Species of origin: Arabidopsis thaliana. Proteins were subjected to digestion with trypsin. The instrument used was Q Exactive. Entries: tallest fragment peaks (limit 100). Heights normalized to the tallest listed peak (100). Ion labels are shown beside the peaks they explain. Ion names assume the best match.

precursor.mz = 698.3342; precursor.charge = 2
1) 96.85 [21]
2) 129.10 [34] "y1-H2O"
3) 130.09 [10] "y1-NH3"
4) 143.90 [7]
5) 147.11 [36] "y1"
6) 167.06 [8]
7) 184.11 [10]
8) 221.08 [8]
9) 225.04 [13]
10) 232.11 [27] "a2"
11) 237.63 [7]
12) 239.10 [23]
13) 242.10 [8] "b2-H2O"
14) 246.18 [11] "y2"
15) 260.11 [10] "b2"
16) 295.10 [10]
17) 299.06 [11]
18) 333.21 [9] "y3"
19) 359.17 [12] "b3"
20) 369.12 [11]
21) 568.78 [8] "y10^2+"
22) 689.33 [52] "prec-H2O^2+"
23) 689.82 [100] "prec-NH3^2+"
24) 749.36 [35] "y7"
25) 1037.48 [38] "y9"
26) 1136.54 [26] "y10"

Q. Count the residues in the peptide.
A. A total of 12 residues.

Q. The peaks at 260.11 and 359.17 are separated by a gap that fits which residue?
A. gap=99.06; residue=valine (V); residue mass=99.07

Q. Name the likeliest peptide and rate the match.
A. QMVC(cam)KSEEASVK
Match confidence: 99%

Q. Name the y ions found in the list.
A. y1, y2, y3, y7, y9 and y10.

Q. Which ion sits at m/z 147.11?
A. That's y1 at m/z 147.11, in other words the last residue (K), charge 1+.

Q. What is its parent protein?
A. COP1-interactive protein 1 (CIP1, F4JZY1), residues 1136 to 1147; it is shared, with other genes numbering 4.

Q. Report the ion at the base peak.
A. mz=689.82; ion=prec-NH3^2+; description=the whole peptide after loss of ammonia